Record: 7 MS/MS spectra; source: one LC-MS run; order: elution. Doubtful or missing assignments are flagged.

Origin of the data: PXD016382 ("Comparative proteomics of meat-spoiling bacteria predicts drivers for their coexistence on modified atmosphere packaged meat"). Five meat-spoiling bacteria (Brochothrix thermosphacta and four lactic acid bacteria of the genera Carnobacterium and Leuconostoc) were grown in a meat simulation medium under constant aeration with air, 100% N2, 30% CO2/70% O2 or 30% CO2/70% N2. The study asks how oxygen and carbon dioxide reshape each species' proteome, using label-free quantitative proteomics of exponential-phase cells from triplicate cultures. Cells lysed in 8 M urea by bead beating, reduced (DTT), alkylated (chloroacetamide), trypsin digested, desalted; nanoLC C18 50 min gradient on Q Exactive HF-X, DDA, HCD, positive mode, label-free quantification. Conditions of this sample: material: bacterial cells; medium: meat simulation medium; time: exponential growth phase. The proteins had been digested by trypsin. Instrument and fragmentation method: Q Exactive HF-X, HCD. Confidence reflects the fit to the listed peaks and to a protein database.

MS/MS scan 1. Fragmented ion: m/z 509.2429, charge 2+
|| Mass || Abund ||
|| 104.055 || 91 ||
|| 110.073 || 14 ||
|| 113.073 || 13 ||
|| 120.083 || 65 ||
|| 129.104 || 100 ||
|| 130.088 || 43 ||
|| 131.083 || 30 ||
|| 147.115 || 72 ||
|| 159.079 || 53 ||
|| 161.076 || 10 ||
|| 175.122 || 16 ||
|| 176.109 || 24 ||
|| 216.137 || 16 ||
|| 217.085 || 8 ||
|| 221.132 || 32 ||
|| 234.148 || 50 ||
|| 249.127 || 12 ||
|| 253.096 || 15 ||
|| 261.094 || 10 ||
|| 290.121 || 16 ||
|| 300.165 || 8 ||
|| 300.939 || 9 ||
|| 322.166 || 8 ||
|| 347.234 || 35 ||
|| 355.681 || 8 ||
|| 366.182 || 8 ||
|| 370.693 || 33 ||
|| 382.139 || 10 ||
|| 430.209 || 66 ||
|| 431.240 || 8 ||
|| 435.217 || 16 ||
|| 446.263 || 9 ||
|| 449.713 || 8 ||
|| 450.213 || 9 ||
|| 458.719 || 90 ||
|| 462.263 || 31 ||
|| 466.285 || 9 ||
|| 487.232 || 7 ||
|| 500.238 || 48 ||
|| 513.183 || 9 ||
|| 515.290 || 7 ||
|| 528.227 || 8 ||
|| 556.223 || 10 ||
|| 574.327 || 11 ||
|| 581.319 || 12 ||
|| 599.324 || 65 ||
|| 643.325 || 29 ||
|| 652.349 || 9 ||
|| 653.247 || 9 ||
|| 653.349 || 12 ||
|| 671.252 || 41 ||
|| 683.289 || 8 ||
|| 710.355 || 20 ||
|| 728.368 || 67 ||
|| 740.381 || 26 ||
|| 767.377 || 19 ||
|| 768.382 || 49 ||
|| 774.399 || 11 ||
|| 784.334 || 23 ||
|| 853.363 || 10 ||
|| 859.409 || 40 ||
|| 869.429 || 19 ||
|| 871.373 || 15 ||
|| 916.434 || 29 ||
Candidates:
1. TGMEHDLSK: 99%
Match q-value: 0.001
Measured neutral mass: 1016.471 Da
Peptide ends: one end was not made by the enzyme
Residues whose order the peaks leave open: none
Identified fragments: y_1-H2O (129.104); imm(M) (104.055); y_8²⁺ (458.719); y_1 (147.115); y_6 (728.368); y_7²⁺ (430.209); y_5 (599.324); b_2 (159.079); y_2 (234.148); parent-H2O²⁺ (500.238); y_1-NH3 (130.088); b_6 (671.252); y_7 (859.409); y_3 (347.234); y_4 (462.263); a_2 (131.083); y_8 (916.434); b_7 (784.334); y_6-H2O (710.355); b_3 (290.121); y_2-H2O (216.137); b_8 (871.373); internal-HD (253.096); imm(H) (110.073); b_8-H2O (853.363); b_5 (556.223); internal-ME (261.094); internal-EHD (382.139); b_6-H2O (653.247); internal-MEHD (513.183); internal-HDL (366.182); y_5²⁺ (300.165); y_8-H2O²⁺ (449.713); a_5 (528.227); y_6-H2O²⁺ (355.681)

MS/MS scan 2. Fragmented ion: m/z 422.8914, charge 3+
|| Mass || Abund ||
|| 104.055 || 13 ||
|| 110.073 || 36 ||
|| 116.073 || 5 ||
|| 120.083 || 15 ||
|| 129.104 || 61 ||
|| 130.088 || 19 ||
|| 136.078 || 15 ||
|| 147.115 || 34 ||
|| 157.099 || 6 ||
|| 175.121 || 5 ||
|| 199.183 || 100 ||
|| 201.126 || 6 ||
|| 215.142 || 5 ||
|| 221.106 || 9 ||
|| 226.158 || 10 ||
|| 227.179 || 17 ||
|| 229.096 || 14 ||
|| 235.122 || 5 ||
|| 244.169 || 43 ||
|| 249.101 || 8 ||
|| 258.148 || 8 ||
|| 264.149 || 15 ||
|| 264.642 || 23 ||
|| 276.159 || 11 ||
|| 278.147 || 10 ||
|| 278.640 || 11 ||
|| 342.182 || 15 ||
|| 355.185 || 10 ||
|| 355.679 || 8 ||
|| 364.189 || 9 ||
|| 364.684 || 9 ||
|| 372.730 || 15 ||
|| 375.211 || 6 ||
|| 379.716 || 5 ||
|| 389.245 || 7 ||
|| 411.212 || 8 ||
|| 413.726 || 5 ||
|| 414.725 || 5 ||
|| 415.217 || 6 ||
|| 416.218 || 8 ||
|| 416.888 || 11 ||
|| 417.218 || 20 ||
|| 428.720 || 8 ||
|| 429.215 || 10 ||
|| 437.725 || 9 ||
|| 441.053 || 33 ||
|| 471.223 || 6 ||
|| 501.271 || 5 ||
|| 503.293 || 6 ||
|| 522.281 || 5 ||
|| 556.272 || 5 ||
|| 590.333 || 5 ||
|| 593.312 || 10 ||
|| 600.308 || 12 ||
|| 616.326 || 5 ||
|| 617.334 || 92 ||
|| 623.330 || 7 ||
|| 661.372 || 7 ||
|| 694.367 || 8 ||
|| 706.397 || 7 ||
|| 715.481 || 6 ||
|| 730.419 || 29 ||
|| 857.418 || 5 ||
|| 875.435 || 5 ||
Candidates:
1. QHGLHATFMPK: 99%
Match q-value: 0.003
Measured neutral mass: 1265.652 Da
Residues whose order the peaks leave open: Q1-H2, G3-L4
Identified fragments: y_1-H2O (129.104); y_2 (244.169); imm(H) (110.073); y_1 (147.115); parent-NH3³⁺ (417.218); y_1-NH3 (130.088); imm(F) (120.083); imm(M) (104.055); b_5-NH3²⁺ (278.640); parent-H2O³⁺ (416.888); b_5-H2O²⁺ (278.147); y_2-H2O (226.158); b_7-NH3²⁺ (364.684); b_8-H2O²⁺ (437.725); b_7-H2O²⁺ (364.189); b_2-NH3 (249.101); y_6 (694.367); y_7²⁺ (416.218); y_5 (623.330); y_3 (375.211); b_5-NH3 (556.272); y_9²⁺ (501.271); y_4 (522.281); b_8-NH3 (875.435)

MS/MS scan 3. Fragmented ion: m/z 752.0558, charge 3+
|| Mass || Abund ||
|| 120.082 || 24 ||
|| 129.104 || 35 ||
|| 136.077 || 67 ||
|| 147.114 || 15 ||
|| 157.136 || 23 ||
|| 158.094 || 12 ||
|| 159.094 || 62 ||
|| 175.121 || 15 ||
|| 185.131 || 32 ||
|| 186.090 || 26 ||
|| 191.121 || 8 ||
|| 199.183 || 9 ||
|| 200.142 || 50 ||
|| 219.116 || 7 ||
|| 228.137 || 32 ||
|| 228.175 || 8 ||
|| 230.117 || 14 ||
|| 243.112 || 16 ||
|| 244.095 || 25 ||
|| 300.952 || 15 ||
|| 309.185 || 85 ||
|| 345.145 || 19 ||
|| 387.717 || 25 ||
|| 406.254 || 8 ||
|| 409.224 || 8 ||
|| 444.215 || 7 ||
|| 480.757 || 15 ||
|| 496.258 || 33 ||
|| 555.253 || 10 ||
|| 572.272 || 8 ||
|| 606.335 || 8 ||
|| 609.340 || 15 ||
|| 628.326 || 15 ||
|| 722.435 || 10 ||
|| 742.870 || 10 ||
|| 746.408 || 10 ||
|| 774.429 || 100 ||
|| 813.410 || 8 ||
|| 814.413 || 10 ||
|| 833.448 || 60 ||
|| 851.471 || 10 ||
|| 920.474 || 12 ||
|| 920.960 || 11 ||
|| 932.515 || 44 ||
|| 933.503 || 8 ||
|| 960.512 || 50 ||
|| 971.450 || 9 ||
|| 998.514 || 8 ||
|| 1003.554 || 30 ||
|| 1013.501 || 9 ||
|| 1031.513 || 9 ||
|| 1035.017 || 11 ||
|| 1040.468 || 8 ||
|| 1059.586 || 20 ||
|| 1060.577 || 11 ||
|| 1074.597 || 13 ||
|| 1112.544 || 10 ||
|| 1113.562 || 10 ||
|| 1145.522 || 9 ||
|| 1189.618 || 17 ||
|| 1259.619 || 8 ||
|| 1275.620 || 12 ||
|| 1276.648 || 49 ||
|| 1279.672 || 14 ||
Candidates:
1. IATQDVTSSAGYVWPAAEMKK isolated at M+1: 99%
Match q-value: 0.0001
Measured neutral mass: 2253.146 Da (M+1 peak)
Residues whose order the peaks leave open: I1-A2, T3-Q4, D5-V6, T7-A10, P15-A16, A17-E18, M19-K20
Identified fragments: y_7 (774.429); imm(Y) (136.077); imm(W) (159.094); y_8 (960.512); y_1-H2O (129.104); b_2 (185.131); y_7²⁺ (387.717); a_2 (157.136); y_9 (1059.586); internal-TQD (345.145); y_1 (147.114); y_8²⁺ (480.757); y_11 (1279.672); y_17²⁺ (920.474); y_19²⁺ (1035.017); b_11 (1031.513); b_11-H2O (1013.501); y_3 (406.254); y_5 (606.335); y_15²⁺ (813.410); internal-TQDV (444.215)

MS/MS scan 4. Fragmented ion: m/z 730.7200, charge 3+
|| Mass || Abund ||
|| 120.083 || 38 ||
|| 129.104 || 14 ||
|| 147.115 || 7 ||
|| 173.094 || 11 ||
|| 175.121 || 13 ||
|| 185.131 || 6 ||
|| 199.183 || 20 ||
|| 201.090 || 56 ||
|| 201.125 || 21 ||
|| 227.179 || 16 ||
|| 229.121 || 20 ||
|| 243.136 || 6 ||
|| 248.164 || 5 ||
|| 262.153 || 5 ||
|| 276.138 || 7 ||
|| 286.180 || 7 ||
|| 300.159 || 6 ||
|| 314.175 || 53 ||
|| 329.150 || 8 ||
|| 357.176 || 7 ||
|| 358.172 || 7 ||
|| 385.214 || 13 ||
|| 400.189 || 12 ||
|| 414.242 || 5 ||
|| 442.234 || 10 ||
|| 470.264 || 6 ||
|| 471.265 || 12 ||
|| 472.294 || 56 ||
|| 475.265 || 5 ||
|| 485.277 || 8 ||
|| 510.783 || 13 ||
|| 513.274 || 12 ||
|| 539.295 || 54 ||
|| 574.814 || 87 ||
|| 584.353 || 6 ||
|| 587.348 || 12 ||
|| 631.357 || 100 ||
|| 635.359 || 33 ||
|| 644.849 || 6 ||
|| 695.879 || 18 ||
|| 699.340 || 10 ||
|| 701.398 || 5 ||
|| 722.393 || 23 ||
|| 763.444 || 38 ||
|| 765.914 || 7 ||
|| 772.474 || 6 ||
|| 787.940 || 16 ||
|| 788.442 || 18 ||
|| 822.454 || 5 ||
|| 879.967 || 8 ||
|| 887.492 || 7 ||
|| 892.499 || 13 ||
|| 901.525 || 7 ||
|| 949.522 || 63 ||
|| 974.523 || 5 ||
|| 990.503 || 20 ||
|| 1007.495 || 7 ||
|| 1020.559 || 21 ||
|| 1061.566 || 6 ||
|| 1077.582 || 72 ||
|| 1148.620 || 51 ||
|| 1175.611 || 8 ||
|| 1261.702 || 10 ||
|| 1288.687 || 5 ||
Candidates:
1. VGFQDIEILNSSN[Deamidated]GKPEITK: 90%
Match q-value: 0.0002
Measured neutral mass: 2189.138 Da
Residues whose order the peaks leave open: V1-Q4, G14-K15, P16-I18
Identified fragments: imm(F) (120.083); a_2 (129.104); y_5 (587.348); y_16²⁺ (879.967); y_11 (1175.611); y_8 (887.492); y_14²⁺ (765.914); y_1 (147.115); y_7 (772.474); y_10 (1061.566); y_12²⁺ (644.849); y_9 (974.523); y_2 (248.164); y_15²⁺ (822.454); y_12 (1288.687); y_13²⁺ (701.398)

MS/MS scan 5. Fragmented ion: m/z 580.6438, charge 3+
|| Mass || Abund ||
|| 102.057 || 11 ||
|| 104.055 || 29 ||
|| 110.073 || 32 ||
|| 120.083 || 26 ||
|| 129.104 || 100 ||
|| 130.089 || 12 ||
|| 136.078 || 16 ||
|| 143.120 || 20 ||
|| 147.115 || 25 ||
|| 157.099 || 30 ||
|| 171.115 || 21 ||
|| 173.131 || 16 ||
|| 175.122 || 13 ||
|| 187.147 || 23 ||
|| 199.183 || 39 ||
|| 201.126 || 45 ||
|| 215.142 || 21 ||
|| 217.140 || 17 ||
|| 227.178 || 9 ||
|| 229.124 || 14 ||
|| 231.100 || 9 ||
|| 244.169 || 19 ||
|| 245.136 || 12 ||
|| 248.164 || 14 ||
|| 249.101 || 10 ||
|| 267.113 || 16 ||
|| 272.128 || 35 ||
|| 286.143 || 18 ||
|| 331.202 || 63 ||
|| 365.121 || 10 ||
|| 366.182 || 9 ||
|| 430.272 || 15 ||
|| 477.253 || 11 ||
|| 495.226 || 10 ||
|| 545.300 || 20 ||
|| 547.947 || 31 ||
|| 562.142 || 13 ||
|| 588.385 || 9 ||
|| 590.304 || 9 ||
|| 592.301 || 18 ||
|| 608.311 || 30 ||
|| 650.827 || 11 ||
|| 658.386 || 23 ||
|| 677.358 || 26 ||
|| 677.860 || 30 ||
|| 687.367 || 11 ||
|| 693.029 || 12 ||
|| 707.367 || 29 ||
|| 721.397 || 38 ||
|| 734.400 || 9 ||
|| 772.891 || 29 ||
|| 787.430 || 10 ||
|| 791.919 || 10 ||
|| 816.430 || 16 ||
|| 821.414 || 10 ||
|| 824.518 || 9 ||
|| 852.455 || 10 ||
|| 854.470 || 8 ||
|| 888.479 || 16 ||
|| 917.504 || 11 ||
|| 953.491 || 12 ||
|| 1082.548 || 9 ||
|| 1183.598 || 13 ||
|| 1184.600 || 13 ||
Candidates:
1. GVDIGITDDFTKDLTK isolated at M+2: 90%
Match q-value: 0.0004
Measured neutral mass: 1738.910 Da (M+2 peak)
Residues whose order the peaks leave open: G1-V2, G5-I6, D8-L14
Identified fragments: a_2 (129.104); b_3 (272.128); b_2 (157.099); y_12²⁺ M+1 (677.860); imm(F) (120.083); y_12²⁺ (677.358); y_1 (147.115); internal-DIG (286.143); y_10²⁺ (592.301); y_2 (248.164); y_10 M+1 (1184.600); y_10 (1183.598); y_1-NH3 (130.089); y_9 (1082.548)

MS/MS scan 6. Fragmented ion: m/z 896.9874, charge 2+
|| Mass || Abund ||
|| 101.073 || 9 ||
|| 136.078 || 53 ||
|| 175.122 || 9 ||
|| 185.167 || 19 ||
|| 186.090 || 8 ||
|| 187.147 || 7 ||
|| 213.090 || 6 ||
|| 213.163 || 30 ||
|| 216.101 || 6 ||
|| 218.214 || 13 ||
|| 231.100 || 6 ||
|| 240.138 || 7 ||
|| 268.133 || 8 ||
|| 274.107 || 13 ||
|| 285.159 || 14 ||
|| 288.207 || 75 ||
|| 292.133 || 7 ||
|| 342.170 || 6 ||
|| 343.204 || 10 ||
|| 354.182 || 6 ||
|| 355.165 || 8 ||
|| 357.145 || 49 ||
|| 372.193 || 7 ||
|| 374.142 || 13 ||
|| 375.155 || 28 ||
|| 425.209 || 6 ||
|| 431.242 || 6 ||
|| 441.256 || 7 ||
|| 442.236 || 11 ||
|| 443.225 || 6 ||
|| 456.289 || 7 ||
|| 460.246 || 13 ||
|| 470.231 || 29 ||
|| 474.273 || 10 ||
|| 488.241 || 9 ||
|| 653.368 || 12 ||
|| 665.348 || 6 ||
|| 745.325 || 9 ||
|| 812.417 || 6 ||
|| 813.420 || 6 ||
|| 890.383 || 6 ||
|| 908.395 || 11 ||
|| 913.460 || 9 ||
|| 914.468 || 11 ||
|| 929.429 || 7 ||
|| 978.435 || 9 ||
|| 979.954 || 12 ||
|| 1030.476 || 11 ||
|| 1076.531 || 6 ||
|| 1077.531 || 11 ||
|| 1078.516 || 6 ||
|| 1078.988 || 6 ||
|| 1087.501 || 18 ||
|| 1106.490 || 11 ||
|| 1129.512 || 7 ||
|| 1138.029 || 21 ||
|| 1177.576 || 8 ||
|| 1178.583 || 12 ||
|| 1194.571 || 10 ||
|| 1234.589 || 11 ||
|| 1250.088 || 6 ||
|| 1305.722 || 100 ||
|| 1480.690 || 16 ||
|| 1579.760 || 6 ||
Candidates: none found
Measured neutral mass: 1791.960 Da

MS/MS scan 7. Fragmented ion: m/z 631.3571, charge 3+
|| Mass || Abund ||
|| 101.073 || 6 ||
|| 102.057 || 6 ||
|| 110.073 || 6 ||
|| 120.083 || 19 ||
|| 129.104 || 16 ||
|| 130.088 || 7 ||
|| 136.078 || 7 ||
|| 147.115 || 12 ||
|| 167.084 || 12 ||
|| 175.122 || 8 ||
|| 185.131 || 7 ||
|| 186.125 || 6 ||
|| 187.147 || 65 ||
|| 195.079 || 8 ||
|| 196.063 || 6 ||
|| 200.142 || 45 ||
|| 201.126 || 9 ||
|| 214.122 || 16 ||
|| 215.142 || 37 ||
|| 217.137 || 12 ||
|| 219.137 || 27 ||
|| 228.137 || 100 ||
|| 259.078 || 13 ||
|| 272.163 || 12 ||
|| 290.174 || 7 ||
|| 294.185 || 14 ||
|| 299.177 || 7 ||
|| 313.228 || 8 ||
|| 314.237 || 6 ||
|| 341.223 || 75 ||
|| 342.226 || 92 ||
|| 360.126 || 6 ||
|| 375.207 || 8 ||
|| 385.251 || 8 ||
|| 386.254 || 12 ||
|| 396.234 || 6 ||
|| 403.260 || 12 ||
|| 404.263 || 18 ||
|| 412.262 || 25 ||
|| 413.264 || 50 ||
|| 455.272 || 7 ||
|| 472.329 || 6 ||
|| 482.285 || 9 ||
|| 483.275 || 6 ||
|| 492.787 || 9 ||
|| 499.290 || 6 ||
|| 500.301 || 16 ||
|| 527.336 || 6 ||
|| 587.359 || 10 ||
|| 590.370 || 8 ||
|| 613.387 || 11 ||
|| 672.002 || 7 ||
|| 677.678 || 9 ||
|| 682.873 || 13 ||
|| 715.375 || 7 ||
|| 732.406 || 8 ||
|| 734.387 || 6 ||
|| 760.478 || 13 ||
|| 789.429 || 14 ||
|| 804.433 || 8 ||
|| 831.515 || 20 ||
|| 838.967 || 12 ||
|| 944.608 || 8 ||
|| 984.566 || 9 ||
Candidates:
1. TLVNVSDSMIAGIVTSKR isolated at M+1: 90%
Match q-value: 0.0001
Measured neutral mass: 1891.049 Da (M+1 peak)
Residues whose order the peaks leave open: T1-L2, S6-M9, G12-I13, V14-K17
Identified fragments: a_2 (187.147); b_2 (215.142); y_8 (831.515); y_15²⁺ (789.429); y_13²⁺ (682.873); y_7 (760.478); y_16²⁺ (838.967); y_1 (175.122); y_9 (944.608); y_14²⁺ (732.406); y_5 (590.370)